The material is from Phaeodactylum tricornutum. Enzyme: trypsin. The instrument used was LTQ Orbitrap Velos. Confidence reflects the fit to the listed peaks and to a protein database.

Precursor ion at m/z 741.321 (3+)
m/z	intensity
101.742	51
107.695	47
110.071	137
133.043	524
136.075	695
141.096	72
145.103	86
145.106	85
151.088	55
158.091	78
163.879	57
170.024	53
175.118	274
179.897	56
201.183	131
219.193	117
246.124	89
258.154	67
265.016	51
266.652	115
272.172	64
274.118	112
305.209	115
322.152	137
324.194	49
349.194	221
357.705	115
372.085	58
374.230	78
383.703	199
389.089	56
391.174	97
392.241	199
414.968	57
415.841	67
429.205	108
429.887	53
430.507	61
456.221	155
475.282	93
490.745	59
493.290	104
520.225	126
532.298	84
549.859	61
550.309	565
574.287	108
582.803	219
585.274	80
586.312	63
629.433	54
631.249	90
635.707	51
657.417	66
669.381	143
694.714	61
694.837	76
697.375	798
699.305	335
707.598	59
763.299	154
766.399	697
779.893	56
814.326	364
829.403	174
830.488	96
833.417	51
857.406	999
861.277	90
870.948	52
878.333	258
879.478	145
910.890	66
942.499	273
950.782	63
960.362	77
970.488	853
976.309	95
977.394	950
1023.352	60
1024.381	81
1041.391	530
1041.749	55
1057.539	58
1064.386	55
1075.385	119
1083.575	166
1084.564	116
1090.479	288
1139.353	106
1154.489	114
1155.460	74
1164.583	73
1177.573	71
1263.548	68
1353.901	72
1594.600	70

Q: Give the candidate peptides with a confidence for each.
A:
1. [iTRAQ8plex]-STGFC[Carbamidomethyl]LIYDNEES[Phospho]M[Oxidation]R (99%)

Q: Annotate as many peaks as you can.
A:
133.04 → imm. C(cam)
136.08 → imm. Y
158.09 → y1-NH3
175.12 → y1
246.12 → int. C[Carbamidomethyl]L-CO
258.15 → y2-CH4SO
274.12 → int. C[Carbamidomethyl]L
305.21 → whole tag
322.15 → y2
391.17 → y3-H3PO4
392.24 → b1
475.28 → b2-H2O
493.29 → b2
532.30 → b3-H2O
550.31 → b3
669.38 → a4
697.38 → b4
763.30 → y6-H3PO4
857.41 → b5
861.28 → y6
878.33 → y7-H3PO4
942.50 → a6
970.49 → b6
976.31 → y7
1041.39 → y8-H3PO4
1083.58 → b7
1139.35 → y8

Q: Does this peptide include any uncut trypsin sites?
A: Missed sites: 0.

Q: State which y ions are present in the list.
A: y1, y2, y6, y7 and y8.

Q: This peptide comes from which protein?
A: 40S ribosomal protein S24 (PTTT1_LOCUS25068, A0A8J9X776), residues 47 to 61.